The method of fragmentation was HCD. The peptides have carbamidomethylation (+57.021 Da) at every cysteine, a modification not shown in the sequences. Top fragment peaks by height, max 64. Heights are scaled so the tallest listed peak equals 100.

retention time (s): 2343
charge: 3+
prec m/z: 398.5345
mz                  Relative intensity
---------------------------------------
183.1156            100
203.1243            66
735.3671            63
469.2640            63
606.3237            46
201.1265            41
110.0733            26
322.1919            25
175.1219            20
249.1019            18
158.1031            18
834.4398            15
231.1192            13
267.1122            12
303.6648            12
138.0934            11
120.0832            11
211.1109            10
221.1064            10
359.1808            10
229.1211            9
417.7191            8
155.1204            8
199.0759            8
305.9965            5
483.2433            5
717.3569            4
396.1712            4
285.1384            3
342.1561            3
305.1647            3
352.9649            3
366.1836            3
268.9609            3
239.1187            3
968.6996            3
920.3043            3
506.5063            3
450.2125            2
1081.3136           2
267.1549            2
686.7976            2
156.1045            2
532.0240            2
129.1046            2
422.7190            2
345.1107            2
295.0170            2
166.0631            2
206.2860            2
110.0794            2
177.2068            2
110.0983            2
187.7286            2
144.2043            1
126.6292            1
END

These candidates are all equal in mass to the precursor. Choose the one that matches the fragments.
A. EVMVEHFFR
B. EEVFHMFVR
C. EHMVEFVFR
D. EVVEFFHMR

Answer: A
Matched b and y fragment ions: 10 for A, 1 for B, 3 for C and 3 for D.

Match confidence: 0.99
Marked peaks: 175.1219 -> y(1)+ +R | 322.1919 -> y(2)+ +F | 469.2640 -> y(3)+ +F | 606.3237 -> y(4)+ +H | 303.6648 -> y(4)++ | 735.3671 -> y(5)+ +E | 834.4398 -> y(6)+ +V | 417.7191 -> y(6)++ | 483.2433 -> y(7)++ +M | 229.1211 -> b(2)+ +EV | 305.1647 -> y(2)-NH3+ | 717.3569 -> y(5)-H2O+ | 359.1808 -> y(5)-H2O++ | 211.1109 -> b(2)-H2O+ | 342.1561 -> b(3)-H2O+ | 201.1265 -> a(2)+ | 203.1243 -> internal VM-CO | 231.1192 -> internal VM | 239.1187 -> internal EH-CO | 249.1019 -> internal EH-H2O | 267.1122 -> internal EH | 285.1384 -> internal HF | 366.1836 -> internal VEH | 110.0733 -> imm. H | 120.0832 -> imm. F